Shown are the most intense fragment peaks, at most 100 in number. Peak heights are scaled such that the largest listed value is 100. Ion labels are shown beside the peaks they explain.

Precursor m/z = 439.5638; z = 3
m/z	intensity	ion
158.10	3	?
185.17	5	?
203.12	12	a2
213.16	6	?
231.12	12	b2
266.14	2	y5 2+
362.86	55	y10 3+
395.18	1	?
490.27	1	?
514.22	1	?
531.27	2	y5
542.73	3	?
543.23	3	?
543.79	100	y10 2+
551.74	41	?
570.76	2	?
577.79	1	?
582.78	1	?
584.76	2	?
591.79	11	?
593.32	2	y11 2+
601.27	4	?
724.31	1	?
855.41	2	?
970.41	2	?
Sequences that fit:
1. MVPLHAHPAGMR (prob. 55%)
Precursor neutral mass: 1315.670 Da

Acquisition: Taxonomy: Mus musculus. Sample details: strain: mouse embryonic stem cells; material: nuclear extract; treatment: DSSO cross-linking; extract: anti-ARID1A immunoprecipitation, high-pH reversed-phase fractionated. Proteins were cut into peptides with trypsin. Peptides were fragmented with CID and the spectra were recorded on Orbitrap Fusion Lumos.